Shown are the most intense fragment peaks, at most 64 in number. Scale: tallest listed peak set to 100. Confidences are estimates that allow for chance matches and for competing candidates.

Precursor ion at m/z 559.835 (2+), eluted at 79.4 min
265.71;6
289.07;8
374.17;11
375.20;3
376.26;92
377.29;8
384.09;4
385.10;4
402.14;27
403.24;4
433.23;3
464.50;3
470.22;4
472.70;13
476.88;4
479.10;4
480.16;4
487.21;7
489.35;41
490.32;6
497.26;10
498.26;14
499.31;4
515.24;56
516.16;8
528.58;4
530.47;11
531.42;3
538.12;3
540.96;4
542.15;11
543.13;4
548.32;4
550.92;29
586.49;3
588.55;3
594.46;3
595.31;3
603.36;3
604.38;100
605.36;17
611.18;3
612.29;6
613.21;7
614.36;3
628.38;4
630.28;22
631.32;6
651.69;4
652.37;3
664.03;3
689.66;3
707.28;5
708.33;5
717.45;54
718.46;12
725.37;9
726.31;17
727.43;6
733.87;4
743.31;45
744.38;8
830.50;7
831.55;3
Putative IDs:
1. SSNLLDLK[+229.1629] | confident
Formula: C46[13C]4H88N11[15N]O16
Matched intensity: 84%
Bonds covered: 6 of 7
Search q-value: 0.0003
Protein: Histone-arginine methyltransferase CARM1 (CARM1, Q86X55)
Protein positions: 463-470
Species: Homo sapiens
Stretches of unproven order: none
Explained peaks:
b3	289.07
a4	374.17
y1	376.26
y1 isotope	377.29
b4-18	384.09
b4-17	385.10
b4	402.14
b4 isotope	403.24
y6^2+	472.70
y2	489.35
y2 isotope	490.32
b5-18	497.26
b5-17	498.26
b5-17 isotope	499.31
b5	515.24
b5 isotope	516.16
prec-18^2+	550.92
y3	604.38
y3 isotope	605.36
b6-18	612.29
b6-17	613.21
b6-17 isotope	614.36
b6	630.28
b6 isotope	631.32
y4	717.45
y4 isotope	718.46
b7-18	725.37
b7-17	726.31
b7-17 isotope	727.43
b7	743.31
b7 isotope	744.38
y5	830.50
y5 isotope	831.55

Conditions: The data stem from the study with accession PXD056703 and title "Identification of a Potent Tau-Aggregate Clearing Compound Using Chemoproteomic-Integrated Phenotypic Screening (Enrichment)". The sample was taken from Homo sapiens. Proteolysis: trypsin. These are CID spectra acquired on Orbitrap Fusion Lumos. Fragment tolerance: 0.5 m/z.